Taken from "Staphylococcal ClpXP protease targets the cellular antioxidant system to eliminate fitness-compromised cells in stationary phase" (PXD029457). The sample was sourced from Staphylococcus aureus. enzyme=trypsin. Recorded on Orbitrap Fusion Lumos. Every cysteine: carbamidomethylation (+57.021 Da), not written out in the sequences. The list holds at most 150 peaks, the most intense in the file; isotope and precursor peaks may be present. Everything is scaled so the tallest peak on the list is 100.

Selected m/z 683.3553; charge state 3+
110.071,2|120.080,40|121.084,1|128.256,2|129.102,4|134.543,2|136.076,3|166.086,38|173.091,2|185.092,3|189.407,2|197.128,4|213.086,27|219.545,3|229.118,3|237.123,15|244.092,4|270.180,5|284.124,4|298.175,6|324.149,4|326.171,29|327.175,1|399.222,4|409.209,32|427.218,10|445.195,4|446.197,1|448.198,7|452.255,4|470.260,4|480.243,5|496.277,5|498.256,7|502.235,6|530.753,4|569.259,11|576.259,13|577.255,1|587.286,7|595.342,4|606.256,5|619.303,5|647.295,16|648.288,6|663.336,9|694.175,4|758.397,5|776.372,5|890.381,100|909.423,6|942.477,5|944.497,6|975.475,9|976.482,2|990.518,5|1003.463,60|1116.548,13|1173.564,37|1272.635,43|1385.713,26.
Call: FHYGAAQDLLGVIPDLTAF 99%
PTMs: none
Molecular formula: C97H142N22O27
Monoisotopic mass: 2047.0415 Da
Error: +1.3 ppm
Matched intensity: 81%
Protein match: Glutamate-1-semialdehyde 2,1-aminomutase 2 (hemL2, Q99T15)
Protein positions: 248-266
Organism: Staphylococcus aureus
Cleavage: one end was not made by the enzyme
Stretches of unproven order: F1-Y3, G4-A5, Q7-D8, P14-T17
Interpreted peaks: 166.086 is y1; 237.123 is y2; 663.336 is y6; 448.198 is b3; 576.259 is b5; 647.295 is b6; 324.149 is b6++; 890.381 is b8; 1003.463 is b9; 502.235 is b9++; 1116.548 is b10; 1173.564 is b11; 587.286 is b11++; 1272.635 is b12; 1385.713 is b13; 758.397 is y7-H2O; 942.477 is y18-NH3++; 619.303 is a6; 975.475 is a9; 173.091 is TA internal; 185.092 is PD-CO internal; 213.086 is PD internal; 229.118 is DL internal; 244.092 is QD internal; 270.180 is LGV internal; 326.171 is IPD internal; 399.222 is DLLG internal; 427.218 is PDLT internal; 470.260 is QDLL internal; 498.256 is PDLTA internal; 110.071 is H immonium; 120.080 is F immonium; 136.076 is Y immonium; 121.084 is F immonium isotope; 327.175 is IPD internal isotope; 976.482 is a9 isotope